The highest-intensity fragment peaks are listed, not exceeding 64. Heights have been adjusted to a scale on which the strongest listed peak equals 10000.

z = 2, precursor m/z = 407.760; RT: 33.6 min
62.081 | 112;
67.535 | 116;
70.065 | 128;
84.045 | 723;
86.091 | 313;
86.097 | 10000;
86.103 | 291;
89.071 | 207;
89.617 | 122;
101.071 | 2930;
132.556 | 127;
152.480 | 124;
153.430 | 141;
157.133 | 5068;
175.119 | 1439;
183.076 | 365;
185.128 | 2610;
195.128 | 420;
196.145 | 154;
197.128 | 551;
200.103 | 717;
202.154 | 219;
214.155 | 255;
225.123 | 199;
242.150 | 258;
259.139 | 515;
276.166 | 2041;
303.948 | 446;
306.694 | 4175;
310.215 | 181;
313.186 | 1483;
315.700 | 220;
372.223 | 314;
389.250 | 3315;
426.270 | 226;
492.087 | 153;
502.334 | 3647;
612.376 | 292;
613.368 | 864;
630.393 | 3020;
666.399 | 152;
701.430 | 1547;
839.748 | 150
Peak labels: immonium L/I 86.097; a2 157.133; y5-H2O^2 306.694; y4 502.334; y3 389.250; y5 630.393; immonium Q 101.071; b2 185.128; y2 276.166; y6 701.430; b3 313.186; y1 175.119; y5-NH3 613.368; immonium Q-NH3 84.045; internal AQ 200.103; y2-NH3 259.139; y3-NH3 372.223; y5-H2O 612.376; internal QL 242.150; internal QL-CO 214.155; b4 426.270; y5^2 315.700
Proposed peptides:
1. LAQLITR (prob. 0.50)
2. LAQIITR (prob. 0.50)

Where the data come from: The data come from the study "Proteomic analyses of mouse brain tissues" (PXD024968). Sampled organism(s): Mus musculus. Tissue proteins run briefly into an SDS-PAGE gel, single band excised, trypsin digested; label-free shotgun LC-MS/MS on a Q Exactive HF; Mascot search against mouse SwissProt. Proteins were proteolysed with trypsin. Run on Q Exactive HF, fragmented with HCD.